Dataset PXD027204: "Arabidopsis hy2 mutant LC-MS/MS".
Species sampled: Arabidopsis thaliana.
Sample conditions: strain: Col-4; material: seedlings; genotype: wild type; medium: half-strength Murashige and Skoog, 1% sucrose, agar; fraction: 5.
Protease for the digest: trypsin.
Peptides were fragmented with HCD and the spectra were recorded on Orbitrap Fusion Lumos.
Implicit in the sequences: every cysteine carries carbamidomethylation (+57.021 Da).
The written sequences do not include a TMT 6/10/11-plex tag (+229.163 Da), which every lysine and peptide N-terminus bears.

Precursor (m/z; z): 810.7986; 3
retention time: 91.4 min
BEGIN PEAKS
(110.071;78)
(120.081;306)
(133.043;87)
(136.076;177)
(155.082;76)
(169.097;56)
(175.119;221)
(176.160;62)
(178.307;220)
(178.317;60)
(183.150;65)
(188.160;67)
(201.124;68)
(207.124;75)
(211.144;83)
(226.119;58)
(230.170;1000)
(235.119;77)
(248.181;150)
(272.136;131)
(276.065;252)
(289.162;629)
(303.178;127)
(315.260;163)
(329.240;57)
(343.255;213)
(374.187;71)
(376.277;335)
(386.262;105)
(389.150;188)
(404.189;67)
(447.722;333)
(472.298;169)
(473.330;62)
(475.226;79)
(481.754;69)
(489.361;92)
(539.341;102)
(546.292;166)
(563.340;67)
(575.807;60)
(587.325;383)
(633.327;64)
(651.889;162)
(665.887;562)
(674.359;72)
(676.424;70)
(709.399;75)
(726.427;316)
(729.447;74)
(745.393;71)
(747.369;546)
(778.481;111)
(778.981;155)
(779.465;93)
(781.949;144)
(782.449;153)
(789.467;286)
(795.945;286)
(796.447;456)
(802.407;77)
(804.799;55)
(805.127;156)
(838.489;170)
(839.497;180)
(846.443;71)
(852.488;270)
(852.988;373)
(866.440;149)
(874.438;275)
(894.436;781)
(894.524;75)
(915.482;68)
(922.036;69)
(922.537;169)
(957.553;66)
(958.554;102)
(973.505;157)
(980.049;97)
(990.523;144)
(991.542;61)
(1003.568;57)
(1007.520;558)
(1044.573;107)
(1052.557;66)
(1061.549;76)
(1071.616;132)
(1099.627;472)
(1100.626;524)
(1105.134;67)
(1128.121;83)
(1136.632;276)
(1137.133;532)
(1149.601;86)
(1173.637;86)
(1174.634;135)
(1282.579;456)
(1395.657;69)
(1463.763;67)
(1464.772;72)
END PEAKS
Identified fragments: intact tag 230.170, y2 289.162, b8++ 665.887, y9 1100.626, b10++ isotope 796.447, b3 587.325, b11++ isotope 852.988, b10++ 795.945, b6 874.438, b11++ 852.488, y1 175.119, b1 343.255, immonium Y 136.076, b2 472.298, y14++ 922.537, a1 315.260, b7 973.505, precursor-NH3+++ 805.127, y11++ 778.981, b15++ 1071.616, y2-NH3 272.136, y16++ 1044.573, y15++ 980.049, y10++ 729.447, b4 674.359, b5 745.393, a6 846.443, y3 404.189, b13++ 957.553, y8 1003.568, precursor-H2O+++ 804.799
Putative peptide: LEDSAEVKPYIPLLN[Deamidated]NR 60%; or LEDSAEVKPYIPLLNNR isolated at M+1 25%
The extra dalton could be deamidation or an isotope peak.
Observed mass: 2429.374 Da